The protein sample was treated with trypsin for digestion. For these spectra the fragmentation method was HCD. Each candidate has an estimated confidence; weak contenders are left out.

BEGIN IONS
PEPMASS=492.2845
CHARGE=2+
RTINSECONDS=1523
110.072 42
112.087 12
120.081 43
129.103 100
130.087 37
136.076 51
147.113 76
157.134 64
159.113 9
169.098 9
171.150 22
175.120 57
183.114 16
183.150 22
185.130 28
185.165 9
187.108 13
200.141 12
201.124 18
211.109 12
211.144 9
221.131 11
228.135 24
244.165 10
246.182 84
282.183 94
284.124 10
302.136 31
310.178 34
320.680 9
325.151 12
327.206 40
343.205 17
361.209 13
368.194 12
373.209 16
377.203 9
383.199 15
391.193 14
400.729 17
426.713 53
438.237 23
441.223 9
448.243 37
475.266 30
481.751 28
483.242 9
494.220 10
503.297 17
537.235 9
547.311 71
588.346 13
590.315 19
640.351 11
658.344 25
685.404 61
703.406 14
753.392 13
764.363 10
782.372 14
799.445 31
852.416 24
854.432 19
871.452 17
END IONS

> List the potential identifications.
1) AINPLAQTR (confidence 0.99)

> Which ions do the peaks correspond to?
157.134 is a2, 685.404 is y6, 175.120 is y1, 799.445 is y7, 475.266 is y4, 185.130 is b2, 343.205 is y6++, 588.346 is y5, 112.087 is imm(R-NH3)

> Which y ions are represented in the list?
y1, y4, y5, y6 and y7.

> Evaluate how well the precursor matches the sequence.
From the calculated m/z, 492.2853, an error of -1.6 ppm follows.

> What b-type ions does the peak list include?
b2.